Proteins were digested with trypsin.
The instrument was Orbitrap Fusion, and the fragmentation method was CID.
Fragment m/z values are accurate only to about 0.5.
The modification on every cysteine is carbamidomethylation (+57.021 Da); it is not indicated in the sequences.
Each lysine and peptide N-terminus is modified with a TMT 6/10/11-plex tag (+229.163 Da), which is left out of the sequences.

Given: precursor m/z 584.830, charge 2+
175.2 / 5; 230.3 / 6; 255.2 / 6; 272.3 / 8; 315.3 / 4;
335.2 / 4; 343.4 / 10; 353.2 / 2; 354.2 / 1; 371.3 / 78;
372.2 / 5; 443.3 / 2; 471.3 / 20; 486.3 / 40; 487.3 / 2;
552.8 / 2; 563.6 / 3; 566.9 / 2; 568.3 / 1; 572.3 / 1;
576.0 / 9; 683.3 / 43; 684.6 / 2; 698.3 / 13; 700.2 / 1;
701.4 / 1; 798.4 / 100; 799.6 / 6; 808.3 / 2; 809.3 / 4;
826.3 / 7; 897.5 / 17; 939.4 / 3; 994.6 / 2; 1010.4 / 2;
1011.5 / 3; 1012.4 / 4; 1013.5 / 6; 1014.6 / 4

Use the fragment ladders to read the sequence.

From precursor m/z 584.830 and charge 2+, the neutral mass comes to 1167.645 Da.

Take water plus a proton (19.018) as the start and read the y series from the C-terminus:
y1 175.2: +156.2 = R
y2 272.3: +97.1 = P
y3 371.3: +99.0 = V
y4 486.3: +115.0 = D
y6 698.3: +212.0 = a mass that would fit D + P, or L/I + V
y7 826.3: +128.0 = Q
Whole peptide (MH+) minus the last y ion: 342.4 = L/I with the terminal +229.16

b-ion series, N-terminus onward, starting at 1.007 (a proton):
b1 343.4: +342.4 = L/I with the terminal +229.16
b2 471.3: +127.9 = Q
b3 568.3: +97.0 = P
b4 683.3: +115.0 = D
b5 798.4: +115.1 = D
b6 897.5: +99.1 = V
b7 994.6: +97.1 = P
Last b ion to whole peptide (MH+, less water): 156.0 = R

Calculated mass 1167.645 Da; matched peptide LQPDDVPR. The ladders do not distinguish L from I.

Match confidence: near certain, 99%
Peak identities: 798.4 b5+, 371.3 y3+, 683.3 b4+, 486.3 y4+, 471.3 b2+, 897.5 b6+, 698.3 y6+, 343.4 b1+, 576.0 prec-H2O++, 272.3 y2+, 826.3 y7+, 255.2 y2-NH3+, 175.2 y1+, 372.2 y3+ isotope, 315.3 a1+, 809.3 y7-NH3+, 487.3 y4+ isotope, 353.2 y3-H2O+, 994.6 b7+, 443.3 a2+, 568.3 b3+